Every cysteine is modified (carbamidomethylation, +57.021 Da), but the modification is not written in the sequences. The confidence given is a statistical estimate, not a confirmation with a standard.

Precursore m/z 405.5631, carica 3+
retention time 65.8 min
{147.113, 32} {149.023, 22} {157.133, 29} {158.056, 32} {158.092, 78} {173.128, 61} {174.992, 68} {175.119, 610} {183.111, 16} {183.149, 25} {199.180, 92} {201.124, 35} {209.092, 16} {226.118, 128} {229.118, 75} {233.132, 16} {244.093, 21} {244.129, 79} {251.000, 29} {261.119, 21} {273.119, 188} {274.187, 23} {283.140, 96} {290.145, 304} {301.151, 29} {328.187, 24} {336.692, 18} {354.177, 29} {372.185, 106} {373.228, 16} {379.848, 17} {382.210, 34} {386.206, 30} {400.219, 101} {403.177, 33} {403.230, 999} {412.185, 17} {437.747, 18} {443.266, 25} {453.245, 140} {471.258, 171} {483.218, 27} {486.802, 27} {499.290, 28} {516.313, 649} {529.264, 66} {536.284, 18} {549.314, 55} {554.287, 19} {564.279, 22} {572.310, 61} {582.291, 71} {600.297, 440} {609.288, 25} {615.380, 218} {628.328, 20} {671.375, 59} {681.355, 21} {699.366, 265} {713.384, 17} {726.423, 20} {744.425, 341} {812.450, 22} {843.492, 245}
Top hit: AGDKVEVLIDR
Match probability: 99%
Elemental formula: C52H91N15O18
Monoisotopic mass: 1213.6667 Da
Precursor mass error: +0.7 ppm
Matched intensity: 81%
Cleavages seen: 8 of 10
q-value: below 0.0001
Observed mass: 1213.667 Da
Fragment matches:
| m/z | ion |
|---|---|
| 175.119 | y1 |
| 290.145 | y2 |
| 403.230 | y3 |
| 516.313 | y4 |
| 615.380 | y5 |
| 744.425 | y6 |
| 843.492 | y7 |
| 244.093 | b3 |
| 372.185 | b4 |
| 471.258 | b5 |
| 600.297 | b6 |
| 699.366 | b7 |
| 812.450 | b8 |
| 158.092 | y1-NH3 |
| 273.119 | y2-NH3 |
| 386.206 | y3-NH3 |
| 499.290 | y4-NH3 |
| 354.177 | b4-H2O |
| 453.245 | b5-H2O |
| 582.291 | b6-H2O |
| 681.355 | b7-H2O |
| 671.375 | a7 |
| 201.124 | VE-CO internal |
| 229.118 | VE internal |
| 244.129 | DK internal |
| 301.151 | GDK internal |
| 328.187 | VEV internal |
| 400.219 | GDKV internal |

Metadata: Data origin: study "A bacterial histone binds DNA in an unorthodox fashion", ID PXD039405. The study tests whether the histone-fold protein Bd0055 is an abundant chromatin component in the predatory bacterium Bdellovibrio bacteriovorus. Label-free proteomics was done on whole cell extracts of attack-phase cells and on sucrose-gradient fractions (soluble top fraction versus nucleoid fraction) to measure protein abundance and nucleoid enrichment. This deposit holds whole cell extract runs and top-fraction runs, each in duplicate. Conditions of this sample: organism: Bdellovibrio bacteriovorus; material: cells; extract: whole cell extract; method: Q Exactive, HCD, 120 min gradient. The peptides come from proteins digested with trypsin. Fragmented by HCD.